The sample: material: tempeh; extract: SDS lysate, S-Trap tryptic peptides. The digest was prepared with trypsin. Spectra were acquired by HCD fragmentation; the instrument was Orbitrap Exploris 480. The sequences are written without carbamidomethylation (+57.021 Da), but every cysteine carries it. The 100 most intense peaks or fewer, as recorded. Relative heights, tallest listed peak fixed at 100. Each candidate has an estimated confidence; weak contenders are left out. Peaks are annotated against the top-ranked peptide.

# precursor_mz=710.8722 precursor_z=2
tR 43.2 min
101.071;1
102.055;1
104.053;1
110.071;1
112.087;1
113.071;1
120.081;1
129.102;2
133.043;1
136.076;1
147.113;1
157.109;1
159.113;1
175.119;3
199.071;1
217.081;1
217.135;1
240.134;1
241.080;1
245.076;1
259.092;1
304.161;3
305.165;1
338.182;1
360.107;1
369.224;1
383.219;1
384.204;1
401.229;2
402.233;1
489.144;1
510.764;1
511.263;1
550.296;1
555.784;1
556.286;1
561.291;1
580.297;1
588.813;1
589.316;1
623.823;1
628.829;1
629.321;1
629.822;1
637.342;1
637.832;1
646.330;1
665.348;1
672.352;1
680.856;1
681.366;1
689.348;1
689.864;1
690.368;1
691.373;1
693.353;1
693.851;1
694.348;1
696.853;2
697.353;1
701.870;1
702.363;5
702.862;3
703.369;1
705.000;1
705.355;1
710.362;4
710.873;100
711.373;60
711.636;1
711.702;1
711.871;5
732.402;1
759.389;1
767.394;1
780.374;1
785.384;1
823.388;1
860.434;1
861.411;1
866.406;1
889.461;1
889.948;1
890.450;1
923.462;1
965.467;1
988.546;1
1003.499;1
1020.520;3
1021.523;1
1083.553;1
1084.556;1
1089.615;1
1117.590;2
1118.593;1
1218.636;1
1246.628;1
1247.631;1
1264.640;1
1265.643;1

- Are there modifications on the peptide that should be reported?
  No, nothing to report.

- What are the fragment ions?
  101.071 = immonium Q | 102.055 = immonium E | 110.071 = immonium H | 112.087 = immonium R-NH3 | 120.081 = immonium F | 157.109 = y1-H2O+ | 175.119 = y1+ | 217.135 = a2+ | 241.080 = EE-H2O internal | 259.092 = EE internal | 304.161 = y2+ | 305.165 = y2+ 13C | 383.219 = b3-H2O+ | 384.204 = b3-NH3+ | 401.229 = b3+ | 402.233 = b3+ 13C | 510.764 = y8++ | 511.263 = y8++ 13C | 550.296 = b9-H2O++ | 580.297 = y9-NH3++ | 588.813 = y9++ | 589.316 = y9++ 13C | 623.823 = b10++ | 628.829 = y10-NH3++ | 637.342 = y10++ | 701.870 = precursor-H2O++ | 702.363 = precursor-NH3++ | 702.862 = precursor-NH3++ 13C | 703.369 = precursor-NH3++ 13C2 | 710.873 = precursor++ | 711.373 = precursor++ 13C | 711.871 = precursor++ 13C2 | 923.462 = y7+ | 988.546 = b8+ | 1003.499 = y8-NH3+ | 1020.520 = y8+ | 1021.523 = y8+ 13C | 1117.590 = b9+ | 1118.593 = b9+ 13C | 1218.636 = a10+ | 1246.628 = b10+ | 1247.631 = b10+ 13C

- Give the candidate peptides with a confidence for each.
  FPRPPHQKEER (prob. 0.99)

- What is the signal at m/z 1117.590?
  That peak, m/z 1117.590, is b9+: the first 9 residues (FPRPPHQKE), charge 1+.

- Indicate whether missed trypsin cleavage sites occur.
  1; cleavage was missed after K8.

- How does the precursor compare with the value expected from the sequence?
  m/z (calc) = 710.8758; error = -5.1 ppm.